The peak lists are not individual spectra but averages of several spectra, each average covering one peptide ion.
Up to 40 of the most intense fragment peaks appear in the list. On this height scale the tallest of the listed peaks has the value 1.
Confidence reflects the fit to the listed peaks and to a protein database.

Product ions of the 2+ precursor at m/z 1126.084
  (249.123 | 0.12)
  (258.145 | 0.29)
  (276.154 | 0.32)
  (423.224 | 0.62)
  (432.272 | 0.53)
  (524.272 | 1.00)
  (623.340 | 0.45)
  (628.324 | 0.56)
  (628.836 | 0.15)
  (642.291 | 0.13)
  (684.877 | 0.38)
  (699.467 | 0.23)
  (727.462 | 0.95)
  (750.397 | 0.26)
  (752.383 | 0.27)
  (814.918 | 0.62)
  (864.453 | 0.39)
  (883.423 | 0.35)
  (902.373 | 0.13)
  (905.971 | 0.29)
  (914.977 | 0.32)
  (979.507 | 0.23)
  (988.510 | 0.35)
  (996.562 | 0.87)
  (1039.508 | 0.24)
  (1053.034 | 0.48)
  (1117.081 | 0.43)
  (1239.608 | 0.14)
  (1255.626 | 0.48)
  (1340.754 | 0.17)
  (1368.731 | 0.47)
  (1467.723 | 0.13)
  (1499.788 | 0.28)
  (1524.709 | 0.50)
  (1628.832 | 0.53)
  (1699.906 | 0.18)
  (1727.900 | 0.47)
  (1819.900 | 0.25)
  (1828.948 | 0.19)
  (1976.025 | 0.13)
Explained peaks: 524.272 [y4], 727.462 [b6], 996.562 [b9], 423.224 [y3], 814.918 [b14 2+], 432.272 [b3], 1628.832 [b14], 1524.709 [y13], 1053.034 [b18 2+], 1727.900 [b15], 623.340 [y5], 1117.081 [prec-H2O 2+], 864.453 [b15 2+], 684.877 [b12 2+], 883.423 [y7], 988.510 [b17 2+], 276.154 [y2], 914.977 [b16 2+], 905.971 [b16-H2O 2+], 258.145 [y2-H2O], 1499.788 [b13], 752.383 [y6], 750.397 [b13 2+], 1819.900 [y16], 699.467 [a6], 1828.948 [b16], 1699.906 [a15], 1976.025 [b17], 642.291 [internal PGDQMI], 249.123 [internal TF]
Plausible peptides:
#1 FKRPVVPGDQMIMEVTFEK - 99%
PTMs: none; Molecular formula: C102H163N25O28S2; Intensity explained: 82%; Cleavages seen: 10 of 18; Residues the ladder does not order: F1-R3, P4-V6, P7-D9, Q10-I12

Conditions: Organism of origin: Escherichia coli. Peptide fragmentation: HCD.